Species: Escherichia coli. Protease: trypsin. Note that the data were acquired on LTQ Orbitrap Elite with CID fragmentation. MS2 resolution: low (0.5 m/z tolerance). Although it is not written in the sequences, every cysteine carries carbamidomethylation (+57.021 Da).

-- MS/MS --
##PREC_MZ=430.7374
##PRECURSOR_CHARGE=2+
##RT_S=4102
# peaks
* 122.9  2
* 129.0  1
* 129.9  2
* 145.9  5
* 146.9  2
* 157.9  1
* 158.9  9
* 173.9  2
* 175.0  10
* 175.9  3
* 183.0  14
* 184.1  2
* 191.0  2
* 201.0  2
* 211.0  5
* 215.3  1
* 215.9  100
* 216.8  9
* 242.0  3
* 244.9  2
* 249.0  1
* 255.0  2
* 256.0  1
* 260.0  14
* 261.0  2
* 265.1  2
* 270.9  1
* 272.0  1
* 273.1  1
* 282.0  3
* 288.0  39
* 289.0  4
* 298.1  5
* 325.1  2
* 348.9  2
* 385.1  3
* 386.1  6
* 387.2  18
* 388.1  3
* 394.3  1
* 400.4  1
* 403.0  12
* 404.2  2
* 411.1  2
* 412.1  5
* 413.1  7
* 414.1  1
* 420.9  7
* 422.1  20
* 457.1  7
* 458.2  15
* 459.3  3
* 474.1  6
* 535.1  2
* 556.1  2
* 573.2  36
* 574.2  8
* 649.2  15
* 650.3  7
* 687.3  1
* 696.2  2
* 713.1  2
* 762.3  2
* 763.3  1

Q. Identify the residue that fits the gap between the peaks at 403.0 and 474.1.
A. Taking the difference yields 71.1, in agreement with alanine (A), residue mass 71.0.

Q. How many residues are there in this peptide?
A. It contains 7 residues.

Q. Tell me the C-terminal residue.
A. Arginine, symbol R.

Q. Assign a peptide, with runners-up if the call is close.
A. [Delta:H(2)C(2)]-FNDAVIR
Confidence: highly likely, 90%

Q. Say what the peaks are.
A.
288.0	b2 or y2
573.2	y5
387.2	y3
458.2	y4
260.0	a2
403.0	b3
175.0	y1
574.2	y5 isotope
457.1	b4-NH3
386.1	b3-NH3
474.1	b4
145.9	a1
459.3	y4 isotope
385.1	b3-H2O
388.1	y3 isotope
404.2	b3 isotope